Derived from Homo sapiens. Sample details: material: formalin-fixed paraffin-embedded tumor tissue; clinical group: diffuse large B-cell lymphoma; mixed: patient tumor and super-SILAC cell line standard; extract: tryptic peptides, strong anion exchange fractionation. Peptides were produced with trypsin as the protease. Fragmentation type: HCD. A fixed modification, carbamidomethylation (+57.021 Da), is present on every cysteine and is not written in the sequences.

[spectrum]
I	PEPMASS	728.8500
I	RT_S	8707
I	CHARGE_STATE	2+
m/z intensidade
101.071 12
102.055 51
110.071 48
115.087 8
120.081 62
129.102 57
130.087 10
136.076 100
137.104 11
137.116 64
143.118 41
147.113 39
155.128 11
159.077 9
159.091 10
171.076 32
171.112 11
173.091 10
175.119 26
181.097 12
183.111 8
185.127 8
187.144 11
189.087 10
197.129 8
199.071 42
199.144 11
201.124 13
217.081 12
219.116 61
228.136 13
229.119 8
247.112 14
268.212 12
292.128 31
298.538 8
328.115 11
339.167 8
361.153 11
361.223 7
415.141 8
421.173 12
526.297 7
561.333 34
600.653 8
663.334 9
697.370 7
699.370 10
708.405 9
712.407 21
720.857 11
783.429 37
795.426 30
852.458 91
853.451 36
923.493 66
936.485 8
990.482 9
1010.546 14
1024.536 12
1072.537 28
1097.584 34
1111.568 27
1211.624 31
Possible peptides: {"ESESTAGSFSLSVR": "confident"}
Mods: none
Chemical formula: C60H97N17O25
Theoretical neutral mass: 1455.6842 Da
Precursor mass error: +0.9 ppm
Intensity explained: 36%
Protein: Tyrosine-protein kinase Lck (LCK, P06239)
Residues: 155-168
Species: Homo sapiens
Neutral mass: 1455.685 Da
Interpreted peaks:
| m/z | ion |
|---|---|
| 852.458 | y(8) |
| 923.493 | y(9) |
| 120.081 | Imm-F |
| 102.055 | a(1) |
| 199.071 | b(2)-H2O |
| 561.333 | y(5) |
| 292.128 | internal GSF |
| 795.426 | y(7) |
| 1111.568 | y(11) |
| 175.119 | y(1) |
| 217.081 | b(2) |
| 1024.536 | y(10) |
| 328.115 | b(3)-H2O |
| 189.087 | a(2) |
| 708.405 | y(6) |
| 415.141 | b(4)-H2O |
| 361.223 | y(3) |